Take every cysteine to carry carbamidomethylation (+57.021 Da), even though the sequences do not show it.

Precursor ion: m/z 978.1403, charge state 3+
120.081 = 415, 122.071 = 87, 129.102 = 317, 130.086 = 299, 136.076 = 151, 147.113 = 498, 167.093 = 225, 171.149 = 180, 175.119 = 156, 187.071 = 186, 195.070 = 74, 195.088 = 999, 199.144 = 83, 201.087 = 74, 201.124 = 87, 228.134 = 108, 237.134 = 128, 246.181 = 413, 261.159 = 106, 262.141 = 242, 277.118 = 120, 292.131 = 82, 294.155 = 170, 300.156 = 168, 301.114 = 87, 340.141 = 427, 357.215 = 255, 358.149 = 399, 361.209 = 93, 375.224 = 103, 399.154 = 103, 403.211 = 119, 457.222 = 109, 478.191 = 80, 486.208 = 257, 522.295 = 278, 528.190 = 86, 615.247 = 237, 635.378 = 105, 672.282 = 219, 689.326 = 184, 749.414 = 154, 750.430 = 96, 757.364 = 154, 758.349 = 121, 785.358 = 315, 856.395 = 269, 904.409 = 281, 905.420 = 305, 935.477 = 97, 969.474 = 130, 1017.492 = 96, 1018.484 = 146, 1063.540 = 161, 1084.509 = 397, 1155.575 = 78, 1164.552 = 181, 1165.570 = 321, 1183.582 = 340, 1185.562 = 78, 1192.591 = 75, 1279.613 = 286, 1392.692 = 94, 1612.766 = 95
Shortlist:
* HGYQEGIALDVHGYLSEGAGENLFEVK | 99%
Modified residues: none
Theoretical neutral mass: 2931.4039 Da
Precursor mass error: -1.6 ppm
Share of listed intensity explained: 80%
Cleavages seen: 23 of 26
Protein: Branched-chain-amino-acid aminotransferase (ilvE, B4F1U2)
Protein's organism: Proteus mirabilis
Observed mass: 2931.399 Da
Residues the ladder does not order: H1-G2, G18-A19, G20-E21
Interpreted peaks: 147.113 = y1 +K, 246.181 = y2 +V, 375.224 = y3 +E, 522.295 = y4 +F, 635.378 = y5 +L, 749.414 = y6 +N, 935.477 = y8 +GE, 1063.540 = y10 +GA, 1192.591 = y11 +E, 1279.613 = y12 +S, 1392.692 = y13 +L, 1612.766 = y15 +GY, 195.088 = b2 +HG, 358.149 = b3 +Y, 486.208 = b4 +Q, 615.247 = b5 +E, 672.282 = b6 +G, 785.358 = b7 +I, 856.395 = b8 +A, 969.474 = b9 +L, 1084.509 = b10 +D, 1183.582 = b11 +V, 689.326 = b13^2 +HG, 129.102 = y1-H2O, 130.086 = y1-NH3, 357.215 = y3-H2O, 340.141 = b3-H2O, 1165.570 = b11-H2O, 167.093 = a2, 757.364 = a7, 1155.575 = a11, 187.071 = EG internal, 201.124 = LS internal, 228.134 = NL internal, 237.134 = VH internal, 261.159 = LF internal, 277.118 = FE internal, 292.131 = YQ internal, 294.155 = VHG internal, 300.156 = EGI internal, 301.114 = GEN internal, 457.222 = VHGY internal, 478.191 = GYQE internal, 120.081 = Imm-F, 136.076 = Imm-Y

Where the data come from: Species listed for the study: Candida albicans and Proteus mirabilis HI4320. Recorded for this sample: strain: HI4320; medium: KBM cell culture medium; treatment: none (unconditioned medium); time: 5 h. Digestion enzyme: trypsin. Acquired on Q Exactive HF.